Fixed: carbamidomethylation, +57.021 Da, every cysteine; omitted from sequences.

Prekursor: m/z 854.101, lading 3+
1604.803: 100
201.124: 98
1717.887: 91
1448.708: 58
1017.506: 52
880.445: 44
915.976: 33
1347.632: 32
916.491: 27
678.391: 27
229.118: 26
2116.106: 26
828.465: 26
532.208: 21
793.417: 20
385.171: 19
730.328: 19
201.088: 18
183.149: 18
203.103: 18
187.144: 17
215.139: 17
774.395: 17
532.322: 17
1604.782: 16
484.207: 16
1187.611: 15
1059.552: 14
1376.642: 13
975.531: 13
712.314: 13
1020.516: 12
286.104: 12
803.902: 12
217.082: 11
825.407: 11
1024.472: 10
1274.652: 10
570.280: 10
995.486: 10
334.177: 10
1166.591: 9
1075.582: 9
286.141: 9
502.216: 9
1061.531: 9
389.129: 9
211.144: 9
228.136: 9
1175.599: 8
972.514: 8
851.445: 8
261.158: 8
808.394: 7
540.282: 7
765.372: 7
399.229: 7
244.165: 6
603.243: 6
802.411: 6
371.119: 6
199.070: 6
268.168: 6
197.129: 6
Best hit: DISEGDLLLGVSSSGIHSN[Deamidated]GFSLVR
Confidence: 0.99
Mods: deamidation on N19
Calculated mass: 2559.2817 Da
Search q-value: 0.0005
Taxon: Danio rerio
Precursor neutral mass: 2559.281 Da
Order not shown by the fragments: D1-I2, S3-E4, G15-I16, G20-R25
Matched peaks:
m/z 678.391: y6
m/z 793.417: y7 +N[Deamidated]
m/z 880.445: y8 +S
m/z 1017.506: y9 +H
m/z 1187.611: y11 +GI
m/z 1274.652: y12 +S
m/z 1448.708: y14 +SS
m/z 774.395: y15++ +V
m/z 1604.803: y16 +G
m/z 1717.887: y17 +L
m/z 915.976: y18++ +L
m/z 972.514: y19++ +L
m/z 2116.106: y21 +GD
m/z 1166.591: y23++ +SE
m/z 229.118: b2 +DI
m/z 502.216: b5 +SEG
m/z 730.328: b7 +DL
m/z 484.207: b5-H2O
m/z 712.314: b7-H2O
m/z 825.407: b8-H2O
m/z 995.486: b10-H2O
m/z 201.124: a2
m/z 199.070: int SE-H2O
m/z 217.082: int SE
m/z 286.141: int GDL
m/z 389.129: int SEGD

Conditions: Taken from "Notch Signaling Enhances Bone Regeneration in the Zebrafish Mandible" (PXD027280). Species sampled: Danio rerio. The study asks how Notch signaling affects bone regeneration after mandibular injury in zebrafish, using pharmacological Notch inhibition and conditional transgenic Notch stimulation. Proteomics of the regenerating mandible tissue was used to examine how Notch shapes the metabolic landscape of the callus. The sample: material: regenerating mandible tissue. The proteins underwent trypsin digestion. The experiment used Q Exactive HF as its mass spectrometer. Where isotope peaks gave a fragment's charge, it was converted to its singly charged m/z.